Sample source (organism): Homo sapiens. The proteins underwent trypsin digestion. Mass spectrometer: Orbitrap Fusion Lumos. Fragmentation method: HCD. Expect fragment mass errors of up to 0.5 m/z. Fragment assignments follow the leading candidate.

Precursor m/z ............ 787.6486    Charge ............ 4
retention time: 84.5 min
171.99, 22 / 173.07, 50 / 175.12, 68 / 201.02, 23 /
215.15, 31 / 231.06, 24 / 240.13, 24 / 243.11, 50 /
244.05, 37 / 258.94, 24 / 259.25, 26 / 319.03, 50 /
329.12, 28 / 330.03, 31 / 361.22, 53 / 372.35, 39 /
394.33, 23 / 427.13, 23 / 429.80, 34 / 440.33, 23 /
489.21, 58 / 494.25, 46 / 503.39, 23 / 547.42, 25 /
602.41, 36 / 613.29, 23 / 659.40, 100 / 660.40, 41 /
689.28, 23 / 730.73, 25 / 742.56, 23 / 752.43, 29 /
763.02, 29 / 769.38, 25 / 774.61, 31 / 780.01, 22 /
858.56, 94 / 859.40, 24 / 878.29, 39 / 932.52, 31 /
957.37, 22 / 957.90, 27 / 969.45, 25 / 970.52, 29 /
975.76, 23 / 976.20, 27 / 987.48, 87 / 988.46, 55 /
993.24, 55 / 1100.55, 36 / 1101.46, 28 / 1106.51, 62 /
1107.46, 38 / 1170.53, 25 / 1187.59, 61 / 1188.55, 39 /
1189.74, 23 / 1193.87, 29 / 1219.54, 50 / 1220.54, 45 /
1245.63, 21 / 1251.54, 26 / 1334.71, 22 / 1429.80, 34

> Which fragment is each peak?
175.12 y1 +R | 361.22 y3 +AD | 489.21 y4 +K | 602.41 y5 +I | 659.40 y6 +G | 394.33 y7^2 +Q | 858.56 y8 +A | 429.80 y8^2 | 987.48 y9 +E | 494.25 y9^2 | 1100.55 y10 +L | 1187.59 y11 +S | 780.01 y14^2 +EEL | 878.29 b7 | 993.24 b8 +D | 1106.51 b9 +I | 1219.54 b10 +L | 769.38 y7-H2O | 969.45 y9-H2O | 970.52 y9-NH3 | 1170.53 y11-NH3 | 240.13 b2-NH3 | 1429.80 y13 or b25^2 | 660.40 y6+i | 859.40 y8+i | 988.46 y9+i | 1101.46 y10+i | 1107.46 b9+i | 1188.55 y11+i | 1220.54 b10+i

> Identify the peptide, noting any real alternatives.
KQDFDEDDILKELEELSLEAQGIKADR
Match confidence: almost certain, 99%

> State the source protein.
Eukaryotic translation initiation factor 5B (EIF5B, O60841), residues 50 to 76.

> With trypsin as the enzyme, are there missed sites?
The number of missed sites is 3: after K1, K11 and K24.

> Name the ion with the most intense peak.
The peak at m/z 659.40 is the ion y6, which here means the last 6 residues (GIKADR), charge 1+.

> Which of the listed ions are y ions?
y1, y3, y4, y5, y6, y7, y8, y9, y10, y11 and y14.